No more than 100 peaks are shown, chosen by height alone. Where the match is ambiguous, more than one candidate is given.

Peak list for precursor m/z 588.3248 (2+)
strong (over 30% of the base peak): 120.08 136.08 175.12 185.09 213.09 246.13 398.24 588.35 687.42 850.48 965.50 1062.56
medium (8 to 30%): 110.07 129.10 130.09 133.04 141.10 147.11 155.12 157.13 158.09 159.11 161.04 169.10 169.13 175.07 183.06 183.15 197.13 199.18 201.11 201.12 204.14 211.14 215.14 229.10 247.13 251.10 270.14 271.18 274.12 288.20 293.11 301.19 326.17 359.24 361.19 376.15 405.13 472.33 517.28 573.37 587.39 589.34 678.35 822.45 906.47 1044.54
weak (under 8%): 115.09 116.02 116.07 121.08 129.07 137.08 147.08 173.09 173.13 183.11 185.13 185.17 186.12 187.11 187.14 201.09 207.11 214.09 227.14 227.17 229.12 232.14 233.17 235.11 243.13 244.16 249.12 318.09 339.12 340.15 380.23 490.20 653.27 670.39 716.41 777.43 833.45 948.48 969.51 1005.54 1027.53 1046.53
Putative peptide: LPDYNTLALR (99%)
Mods: none
Formula: C53H86N14O16
Theoretical neutral mass: 1174.6346 Da
Precursor mass error: +0.4 ppm
Explained intensity: 38%
Bond coverage: 9 of 9
Source protein: LanC-like protein 2 (LOC118267121, A0A2H1W9F7)
Protein positions: 134-143
Species: Spodoptera frugiperda
Order taken from the database: none
Peaks accounted for:
- 136.08: Y immonium
- 137.08: Y immonium isotope
- 158.09: y1-NH3+
- 175.12: y1+
- 183.15: a2+
- 211.14: b2+
- 271.18: y2-NH3+
- 288.20: y2+
- 326.17: b3+
- 359.24: y3+
- 376.15: int PDY
- 472.33: y4+
- 573.37: y5+
- 670.39: y6-NH3+
- 687.42: y6+
- 833.45: y7-NH3+
- 850.48: y7+
- 948.48: y8-NH3+
- 965.50: y8+
- 1044.54: y9-H2O+
- 1062.56: y9+

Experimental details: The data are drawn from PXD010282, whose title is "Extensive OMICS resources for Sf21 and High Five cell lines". Species listed for the study: Spodoptera frugiperda and Trichoplusia ni. Conditions of this sample: strain: Sf21; material: cells; extract: tryptic peptides, high pH reversed-phase prefractionated; method: MaxQuant Andromeda peak list, HCD FTMS. Proteins were subjected to digestion with trypsin. The software merged each recognised isotope cluster into one peak at charge 1.